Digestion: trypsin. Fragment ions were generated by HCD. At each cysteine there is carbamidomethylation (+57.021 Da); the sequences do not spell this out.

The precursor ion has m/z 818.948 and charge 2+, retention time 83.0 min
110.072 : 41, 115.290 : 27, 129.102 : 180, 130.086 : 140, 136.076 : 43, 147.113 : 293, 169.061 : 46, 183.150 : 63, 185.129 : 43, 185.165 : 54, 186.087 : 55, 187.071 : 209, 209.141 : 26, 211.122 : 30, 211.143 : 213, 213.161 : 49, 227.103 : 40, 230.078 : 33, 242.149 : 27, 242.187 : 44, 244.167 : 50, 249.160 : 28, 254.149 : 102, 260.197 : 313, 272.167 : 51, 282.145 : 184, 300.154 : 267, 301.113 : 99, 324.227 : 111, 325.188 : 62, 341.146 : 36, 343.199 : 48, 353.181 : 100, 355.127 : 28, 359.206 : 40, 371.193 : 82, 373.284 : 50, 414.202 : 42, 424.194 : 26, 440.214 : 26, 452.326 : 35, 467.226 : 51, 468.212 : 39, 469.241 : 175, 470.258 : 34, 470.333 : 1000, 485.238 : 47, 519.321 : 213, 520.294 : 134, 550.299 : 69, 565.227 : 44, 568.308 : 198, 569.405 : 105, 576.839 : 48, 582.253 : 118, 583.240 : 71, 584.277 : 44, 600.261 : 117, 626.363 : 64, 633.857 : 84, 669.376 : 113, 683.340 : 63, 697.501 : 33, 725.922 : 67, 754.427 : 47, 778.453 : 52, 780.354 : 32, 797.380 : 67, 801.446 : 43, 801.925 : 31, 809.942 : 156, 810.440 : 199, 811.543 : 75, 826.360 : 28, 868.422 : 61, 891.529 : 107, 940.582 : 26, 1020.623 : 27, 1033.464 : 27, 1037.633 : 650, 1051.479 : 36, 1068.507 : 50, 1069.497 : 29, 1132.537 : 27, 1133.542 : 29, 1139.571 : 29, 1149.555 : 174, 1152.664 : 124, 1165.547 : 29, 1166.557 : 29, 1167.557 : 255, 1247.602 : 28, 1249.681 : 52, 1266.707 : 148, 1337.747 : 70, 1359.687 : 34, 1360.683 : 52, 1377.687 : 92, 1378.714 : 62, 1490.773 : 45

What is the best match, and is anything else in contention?
EGLANDPENKVPLIK - confident

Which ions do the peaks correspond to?
147.113: y1, 260.197: y2, 373.284: y3, 470.333: y4, 569.405: y5, 697.501: y6, 811.543: y7, 940.582: y8, 1037.633: y9, 519.321: y9 2+, 1152.664: y10, 576.839: y10 2+, 1266.707: y11, 633.857: y11 2+, 1337.747: y12, 669.376: y12 2+, 725.922: y13 2+, 754.427: y14 2+, 187.071: b2, 300.154: b3, 371.193: b4, 485.238: b5, 600.261: b6, 826.360: b8, 1068.507: b10, 1167.557: b11, 584.277: b11 2+, 1377.687: b13, 1490.773: b14, 129.102: y1-H2O, 130.086: y1-NH3, 242.187: y2-H2O, 452.326: y4-H2O, 1020.623: y9-NH3, 1249.681: y11-NH3, 169.061: b2-H2O, 282.145: b3-H2O, 353.181: b4-H2O, 467.226: b5-H2O, 468.212: b5-NH3, 582.253: b6-H2O, 583.240: b6-NH3, 1051.479: b10-NH3, 1149.555: b11-H2O, 1247.602: b12-NH3, 1359.687: b13-H2O, 1360.683: b13-NH3, 343.199: a4, 1139.571: a11, 809.942: p-H2O 2+, 810.440: p-NH3 2+, 183.150: internal-PL-CO, 185.129: internal-LA, 186.087: internal-AN, 211.143: internal-PL, 227.103: internal-PE, 230.078: internal-ND, 242.149: internal-GLA, 301.113: internal-AND, 324.227: internal-PLI, 341.146: internal-PEN, 414.202: internal-LAND, 469.241: internal-PENK, 568.308: internal-PENKV